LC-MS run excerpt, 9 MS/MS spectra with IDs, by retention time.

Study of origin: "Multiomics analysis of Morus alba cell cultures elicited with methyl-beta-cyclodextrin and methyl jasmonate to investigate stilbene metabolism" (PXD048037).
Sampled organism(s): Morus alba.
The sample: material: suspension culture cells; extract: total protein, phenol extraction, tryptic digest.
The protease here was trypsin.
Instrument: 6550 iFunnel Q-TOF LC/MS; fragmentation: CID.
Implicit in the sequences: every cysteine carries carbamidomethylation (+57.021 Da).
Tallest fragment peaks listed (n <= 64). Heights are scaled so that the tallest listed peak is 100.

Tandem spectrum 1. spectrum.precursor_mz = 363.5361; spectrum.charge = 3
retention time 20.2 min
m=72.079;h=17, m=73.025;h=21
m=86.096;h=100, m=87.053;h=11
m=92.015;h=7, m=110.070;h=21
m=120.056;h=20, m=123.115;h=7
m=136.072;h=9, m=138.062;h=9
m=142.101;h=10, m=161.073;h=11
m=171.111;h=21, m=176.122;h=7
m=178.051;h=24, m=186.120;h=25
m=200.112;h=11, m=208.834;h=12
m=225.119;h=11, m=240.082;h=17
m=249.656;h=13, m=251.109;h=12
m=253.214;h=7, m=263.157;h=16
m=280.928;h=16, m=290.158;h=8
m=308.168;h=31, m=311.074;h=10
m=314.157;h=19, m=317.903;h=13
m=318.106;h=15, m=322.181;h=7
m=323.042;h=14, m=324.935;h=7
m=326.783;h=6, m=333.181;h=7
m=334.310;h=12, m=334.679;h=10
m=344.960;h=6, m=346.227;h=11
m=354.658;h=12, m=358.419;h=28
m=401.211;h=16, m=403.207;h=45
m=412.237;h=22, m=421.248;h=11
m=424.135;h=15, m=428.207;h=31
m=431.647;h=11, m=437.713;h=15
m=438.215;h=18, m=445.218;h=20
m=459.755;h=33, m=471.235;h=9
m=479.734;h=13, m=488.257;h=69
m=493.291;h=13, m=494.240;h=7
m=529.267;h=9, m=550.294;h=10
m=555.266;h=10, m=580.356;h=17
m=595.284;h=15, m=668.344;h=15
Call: LGIHENHLR, probability 99%
Monoisotopic mass: 1087.5887 Da | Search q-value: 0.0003 | Source protein: glycine--tRNA ligase (L484_013137, W9RM55)
Fragment assignments:
- 86.10: imm. L/I
- 110.07: imm. H
- 171.11: b2+
- 308.17: GIH internal
- 334.68: y5++
- 401.21: b7++
- 403.21: y6++
- 421.25: b4+
- 459.76: y7++
- 479.73: y8-NH3++
- 488.26: y8++
- 550.29: b5+
- 668.34: y5+

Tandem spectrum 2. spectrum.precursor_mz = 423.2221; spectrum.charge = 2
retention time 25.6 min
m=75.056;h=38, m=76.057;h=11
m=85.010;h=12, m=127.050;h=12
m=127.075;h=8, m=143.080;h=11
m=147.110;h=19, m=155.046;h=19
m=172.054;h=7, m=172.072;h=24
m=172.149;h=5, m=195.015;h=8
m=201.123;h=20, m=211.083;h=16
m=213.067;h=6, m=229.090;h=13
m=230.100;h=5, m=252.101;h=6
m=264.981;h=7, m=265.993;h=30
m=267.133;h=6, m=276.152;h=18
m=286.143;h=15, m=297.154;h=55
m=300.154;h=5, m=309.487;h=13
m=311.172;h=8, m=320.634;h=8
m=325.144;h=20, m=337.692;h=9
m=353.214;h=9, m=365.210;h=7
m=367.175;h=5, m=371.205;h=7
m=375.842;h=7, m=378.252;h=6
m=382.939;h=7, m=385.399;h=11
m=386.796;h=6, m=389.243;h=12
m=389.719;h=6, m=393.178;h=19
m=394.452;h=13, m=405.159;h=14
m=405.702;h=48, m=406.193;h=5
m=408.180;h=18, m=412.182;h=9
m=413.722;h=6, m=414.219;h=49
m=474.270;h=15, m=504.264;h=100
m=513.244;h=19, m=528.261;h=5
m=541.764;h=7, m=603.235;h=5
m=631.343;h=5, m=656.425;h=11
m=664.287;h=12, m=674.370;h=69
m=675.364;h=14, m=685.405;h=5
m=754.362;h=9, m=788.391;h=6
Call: GNGLDLEK, probability 95%
Monoisotopic mass: 844.4290 Da | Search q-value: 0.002 | Source protein: CS domain-containing protein (L484_006823, W9RP37)
Fragment assignments:
- 147.11: y1+
- 155.05: b2-NH3+
- 172.07: b2+
- 211.08: b3-H2O+
- 229.09: b3+
- 276.15: y2+
- 337.69: y6++
- 389.24: y3+
- 414.22: parent-H2O++
- 504.26: y4+
- 674.37: y6+

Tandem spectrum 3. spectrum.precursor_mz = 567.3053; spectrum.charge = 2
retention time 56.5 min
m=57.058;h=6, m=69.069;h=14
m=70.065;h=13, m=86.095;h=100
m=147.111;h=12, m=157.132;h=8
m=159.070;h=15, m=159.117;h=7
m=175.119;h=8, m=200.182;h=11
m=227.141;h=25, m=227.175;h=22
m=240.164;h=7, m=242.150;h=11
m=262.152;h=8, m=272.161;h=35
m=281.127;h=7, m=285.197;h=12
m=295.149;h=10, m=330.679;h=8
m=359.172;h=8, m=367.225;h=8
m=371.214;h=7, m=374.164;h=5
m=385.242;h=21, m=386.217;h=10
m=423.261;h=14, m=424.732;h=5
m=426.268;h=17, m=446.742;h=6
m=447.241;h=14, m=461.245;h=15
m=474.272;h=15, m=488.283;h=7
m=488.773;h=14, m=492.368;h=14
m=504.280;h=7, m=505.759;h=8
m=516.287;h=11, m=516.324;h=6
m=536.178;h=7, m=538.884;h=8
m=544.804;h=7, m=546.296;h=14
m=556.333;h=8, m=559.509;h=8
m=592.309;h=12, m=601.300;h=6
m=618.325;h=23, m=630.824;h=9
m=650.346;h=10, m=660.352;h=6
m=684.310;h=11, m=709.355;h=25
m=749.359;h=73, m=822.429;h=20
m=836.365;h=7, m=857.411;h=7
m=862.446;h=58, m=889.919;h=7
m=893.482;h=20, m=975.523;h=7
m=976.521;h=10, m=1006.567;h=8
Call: SAILMNLESR, probability 99%
Monoisotopic mass: 1132.5910 Da | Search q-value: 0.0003
Fragment assignments:
- 86.10: imm. L/I
- 175.12: y1+
- 262.15: y2+
- 272.16: b3+
- 374.16: y3-NH3+
- 385.24: b4+
- 504.28: y4+
- 516.29: b5+
- 601.30: y5-NH3+
- 618.33: y5+
- 749.36: y6+
- 862.45: y7+
- 975.52: y8+

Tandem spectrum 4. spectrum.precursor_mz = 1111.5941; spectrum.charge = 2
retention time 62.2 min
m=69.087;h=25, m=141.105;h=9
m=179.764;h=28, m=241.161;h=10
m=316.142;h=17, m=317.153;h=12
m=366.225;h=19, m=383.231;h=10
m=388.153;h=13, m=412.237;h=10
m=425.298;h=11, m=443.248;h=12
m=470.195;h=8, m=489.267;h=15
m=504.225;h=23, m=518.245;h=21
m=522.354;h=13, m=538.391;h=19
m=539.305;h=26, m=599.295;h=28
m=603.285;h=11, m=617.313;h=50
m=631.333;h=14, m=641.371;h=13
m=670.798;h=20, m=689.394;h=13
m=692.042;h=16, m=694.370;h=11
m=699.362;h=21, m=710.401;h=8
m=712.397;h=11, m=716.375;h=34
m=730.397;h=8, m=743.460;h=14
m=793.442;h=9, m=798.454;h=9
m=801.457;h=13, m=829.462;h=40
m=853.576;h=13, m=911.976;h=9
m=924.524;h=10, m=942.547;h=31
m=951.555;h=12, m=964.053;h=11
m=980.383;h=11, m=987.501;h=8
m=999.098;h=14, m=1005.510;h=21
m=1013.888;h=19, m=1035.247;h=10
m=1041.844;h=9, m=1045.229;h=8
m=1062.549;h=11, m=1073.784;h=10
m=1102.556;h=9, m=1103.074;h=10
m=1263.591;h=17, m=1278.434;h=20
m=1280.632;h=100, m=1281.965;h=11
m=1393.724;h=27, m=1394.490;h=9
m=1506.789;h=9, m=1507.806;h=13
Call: LVSTSEVILPNSENTVGGHLR, probability 90%
Monoisotopic mass: 2221.1703 Da | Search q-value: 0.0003
Fragment assignments:
- 383.23: b4-H2O+
- 539.31: y5+
- 599.30: b6-H2O+
- 617.31: b6+
- 716.38: b7+
- 829.46: b8+
- 924.52: b9-H2O+
- 942.55: b9+
- 1005.51: y19++
- 1103.07: parent-NH3++
- 1263.59: y12-NH3+
- 1280.63: y12+
- 1393.72: y13+
- 1506.79: y14+

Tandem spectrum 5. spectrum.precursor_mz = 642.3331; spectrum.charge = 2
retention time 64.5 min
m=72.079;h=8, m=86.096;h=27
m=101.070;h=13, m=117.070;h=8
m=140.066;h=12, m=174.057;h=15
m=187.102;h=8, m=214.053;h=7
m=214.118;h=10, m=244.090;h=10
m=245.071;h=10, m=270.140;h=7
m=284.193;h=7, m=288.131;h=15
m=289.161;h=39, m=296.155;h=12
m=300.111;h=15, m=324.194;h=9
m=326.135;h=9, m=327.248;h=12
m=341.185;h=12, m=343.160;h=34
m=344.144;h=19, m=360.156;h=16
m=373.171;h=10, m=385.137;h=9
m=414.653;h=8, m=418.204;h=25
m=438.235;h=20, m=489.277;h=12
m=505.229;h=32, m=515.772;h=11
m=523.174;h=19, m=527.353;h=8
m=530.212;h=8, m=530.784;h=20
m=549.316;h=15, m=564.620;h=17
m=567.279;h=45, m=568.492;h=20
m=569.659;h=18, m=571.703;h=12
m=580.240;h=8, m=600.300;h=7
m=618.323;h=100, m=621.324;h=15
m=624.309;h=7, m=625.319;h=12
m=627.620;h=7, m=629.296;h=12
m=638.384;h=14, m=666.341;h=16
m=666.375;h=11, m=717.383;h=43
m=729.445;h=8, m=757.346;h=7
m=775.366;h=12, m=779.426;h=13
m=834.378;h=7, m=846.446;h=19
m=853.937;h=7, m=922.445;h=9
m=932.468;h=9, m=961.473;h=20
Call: [-17.0265]-QLVNEVISENR, probability 99%
Monoisotopic mass: 1282.6517 Da | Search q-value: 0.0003 | Source protein: Far upstream element-binding protein 2 (L484_019523, W9R3G4)
Fragment assignments:
- 72.08: imm. V
- 86.10: imm. L/I
- 101.07: imm. Q
- 289.16: y2+
- 324.19: b3+
- 343.16: VNE internal
- 418.20: y3+
- 438.24: b4+
- 505.23: y4+
- 567.28: b5+
- 600.30: y5-H2O+
- 618.32: y5+
- 666.34: b6+
- 717.38: y6+
- 779.43: b7+
- 846.45: y7+

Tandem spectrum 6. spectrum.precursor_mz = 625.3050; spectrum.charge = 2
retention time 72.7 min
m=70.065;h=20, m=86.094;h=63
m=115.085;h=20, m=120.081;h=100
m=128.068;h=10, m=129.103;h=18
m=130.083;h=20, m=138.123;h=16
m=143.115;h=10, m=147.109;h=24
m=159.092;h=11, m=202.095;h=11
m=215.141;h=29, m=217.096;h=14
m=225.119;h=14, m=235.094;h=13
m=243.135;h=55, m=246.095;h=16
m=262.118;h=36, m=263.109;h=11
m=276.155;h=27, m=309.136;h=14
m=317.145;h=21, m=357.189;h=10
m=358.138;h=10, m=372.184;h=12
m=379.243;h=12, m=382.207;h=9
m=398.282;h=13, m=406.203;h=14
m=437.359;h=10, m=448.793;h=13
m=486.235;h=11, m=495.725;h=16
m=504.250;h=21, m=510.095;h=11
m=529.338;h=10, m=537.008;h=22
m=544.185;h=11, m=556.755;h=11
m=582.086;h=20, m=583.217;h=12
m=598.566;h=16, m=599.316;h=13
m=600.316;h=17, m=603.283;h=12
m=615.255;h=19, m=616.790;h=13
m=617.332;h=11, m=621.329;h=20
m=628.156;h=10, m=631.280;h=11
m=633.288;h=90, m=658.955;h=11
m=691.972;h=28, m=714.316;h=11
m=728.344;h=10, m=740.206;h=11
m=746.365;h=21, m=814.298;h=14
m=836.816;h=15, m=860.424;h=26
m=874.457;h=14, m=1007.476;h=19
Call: ELFNLPMEEK, probability 90%
Monoisotopic mass: 1248.6060 Da | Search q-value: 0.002 | Source protein: Protein SRG1 (L484_015629, W9QY27)
Fragment assignments:
- 70.07: imm. P
- 86.09: imm. L/I
- 120.08: imm. F
- 129.10: y1-H2O+
- 215.14: a2+
- 225.12: b2-H2O+
- 243.14: b2+
- 262.12: FN internal
- 276.16: y2+
- 317.15: y5++
- 486.24: b4-H2O+
- 495.73: y8-NH3++
- 504.25: b4+
- 599.32: b5-H2O+
- 616.79: parent-NH3++
- 617.33: b5+
- 633.29: y5+
- 746.37: y6+
- 860.42: y7+
- 1007.48: y8+

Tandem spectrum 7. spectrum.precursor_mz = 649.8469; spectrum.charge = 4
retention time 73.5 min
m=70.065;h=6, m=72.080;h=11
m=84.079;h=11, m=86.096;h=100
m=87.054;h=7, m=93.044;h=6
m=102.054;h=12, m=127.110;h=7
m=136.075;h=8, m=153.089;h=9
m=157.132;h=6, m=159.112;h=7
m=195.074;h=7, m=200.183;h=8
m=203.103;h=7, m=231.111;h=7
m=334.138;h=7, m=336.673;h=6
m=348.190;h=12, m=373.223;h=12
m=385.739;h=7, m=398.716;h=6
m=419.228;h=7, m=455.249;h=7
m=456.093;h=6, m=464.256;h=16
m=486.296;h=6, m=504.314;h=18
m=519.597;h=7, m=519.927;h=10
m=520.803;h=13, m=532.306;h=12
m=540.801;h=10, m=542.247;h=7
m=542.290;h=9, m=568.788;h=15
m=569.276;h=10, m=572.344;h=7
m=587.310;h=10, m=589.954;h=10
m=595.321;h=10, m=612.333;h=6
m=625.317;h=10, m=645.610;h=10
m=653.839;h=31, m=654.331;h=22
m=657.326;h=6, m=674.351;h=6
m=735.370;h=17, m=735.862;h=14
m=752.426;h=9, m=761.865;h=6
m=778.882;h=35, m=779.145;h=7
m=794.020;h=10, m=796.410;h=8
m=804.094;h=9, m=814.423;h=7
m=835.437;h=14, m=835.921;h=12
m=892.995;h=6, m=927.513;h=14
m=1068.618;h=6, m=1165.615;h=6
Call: ILKDDQTLLSYGLAADHTVHMVR, probability 90%
Monoisotopic mass: 2595.3479 Da | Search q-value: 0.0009 | Source protein: Ubiquilin-1 (L484_006581, W9S8S6)
Fragment assignments:
- 72.08: imm. V
- 86.10: imm. L/I
- 136.08: imm. Y
- 348.19: b6-H2O++
- 398.72: b7-H2O++
- 455.25: b8-H2O++
- 464.26: b8++
- 519.60: y14+++
- 519.93: y14+++ isotope
- 520.80: b9++
- 542.29: y4+
- 568.79: y10++
- 625.32: y11++
- 653.84: y12++
- 674.35: b12++
- 735.37: y13++
- 778.88: y14++
- 796.41: b7-H2O+
- 814.42: b7+
- 835.44: y15++
- 927.51: b8+

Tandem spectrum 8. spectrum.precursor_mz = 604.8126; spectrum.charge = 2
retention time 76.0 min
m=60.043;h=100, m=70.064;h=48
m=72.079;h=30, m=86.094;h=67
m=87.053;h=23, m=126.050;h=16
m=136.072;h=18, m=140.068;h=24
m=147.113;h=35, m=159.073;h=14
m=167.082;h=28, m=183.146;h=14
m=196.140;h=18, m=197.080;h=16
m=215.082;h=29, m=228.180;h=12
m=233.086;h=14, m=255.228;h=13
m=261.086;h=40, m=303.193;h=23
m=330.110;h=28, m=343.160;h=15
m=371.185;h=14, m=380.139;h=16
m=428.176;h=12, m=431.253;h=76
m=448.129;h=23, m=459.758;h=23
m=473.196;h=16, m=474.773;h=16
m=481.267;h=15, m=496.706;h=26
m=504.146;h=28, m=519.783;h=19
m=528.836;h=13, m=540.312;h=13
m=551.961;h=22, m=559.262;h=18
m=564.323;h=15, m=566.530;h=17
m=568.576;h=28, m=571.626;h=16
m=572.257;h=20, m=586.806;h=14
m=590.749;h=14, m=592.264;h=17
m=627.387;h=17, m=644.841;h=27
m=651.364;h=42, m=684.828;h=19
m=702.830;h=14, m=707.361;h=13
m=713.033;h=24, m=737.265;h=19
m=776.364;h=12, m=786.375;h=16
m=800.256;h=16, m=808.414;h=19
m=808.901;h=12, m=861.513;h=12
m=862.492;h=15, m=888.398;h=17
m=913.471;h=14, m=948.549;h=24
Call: EMSPLYELVK, probability 90%
Monoisotopic mass: 1207.6159 Da | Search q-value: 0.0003 | Source protein: cysteine desulfurase (L484_007761, W9RYP8)
Fragment assignments:
- 70.06: imm. P
- 72.08: imm. V
- 86.09: imm. L/I
- 147.11: y1+
- 261.09: b2+
- 330.11: b3-H2O+
- 431.25: y7++
- 474.77: y8++
- 651.36: y5+
- 861.51: y7+
- 948.55: y8+

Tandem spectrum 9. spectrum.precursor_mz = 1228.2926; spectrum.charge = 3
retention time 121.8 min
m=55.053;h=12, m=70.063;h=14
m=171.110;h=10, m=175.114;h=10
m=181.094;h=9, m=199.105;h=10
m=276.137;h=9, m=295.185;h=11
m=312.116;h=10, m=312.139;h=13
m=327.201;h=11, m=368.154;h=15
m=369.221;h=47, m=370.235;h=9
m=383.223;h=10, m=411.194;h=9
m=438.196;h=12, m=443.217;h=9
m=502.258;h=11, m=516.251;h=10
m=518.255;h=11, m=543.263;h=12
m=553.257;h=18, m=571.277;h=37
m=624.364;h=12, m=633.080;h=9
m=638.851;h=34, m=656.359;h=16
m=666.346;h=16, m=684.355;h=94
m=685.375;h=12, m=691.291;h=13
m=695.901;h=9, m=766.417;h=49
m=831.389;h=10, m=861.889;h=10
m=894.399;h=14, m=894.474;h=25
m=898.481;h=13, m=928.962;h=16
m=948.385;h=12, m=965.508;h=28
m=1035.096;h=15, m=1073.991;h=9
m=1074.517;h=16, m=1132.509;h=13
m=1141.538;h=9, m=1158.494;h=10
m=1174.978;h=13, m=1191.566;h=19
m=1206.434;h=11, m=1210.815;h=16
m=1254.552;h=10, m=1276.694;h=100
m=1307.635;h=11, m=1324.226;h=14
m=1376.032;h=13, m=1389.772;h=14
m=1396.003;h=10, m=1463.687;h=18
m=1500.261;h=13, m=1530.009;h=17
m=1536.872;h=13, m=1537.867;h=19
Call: AIEAEGIPYTYVSSNLFAGYFLPTLAQPGATAPPR, probability 90%
Monoisotopic mass: 3681.8719 Da | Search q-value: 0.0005 | Source protein: NmrA-like domain-containing protein (L484_018564, W9QRT5)
Fragment assignments:
- 70.06: imm. P
- 171.11: GI internal
- 199.11: PT internal
- 369.22: y3+
- 553.26: b6-H2O+
- 571.28: b6+
- 638.85: y13++
- 656.36: a7+
- 666.35: b7-H2O+
- 684.36: b7+
- 766.42: y8+
- 894.47: y9+
- 965.51: y10+
- 1276.69: y13+
- 1307.64: b12+
- 1389.77: y14+
- 1463.69: b14-H2O+
- 1500.26: y28++
- 1536.87: y15+
- 1537.87: y15+ isotope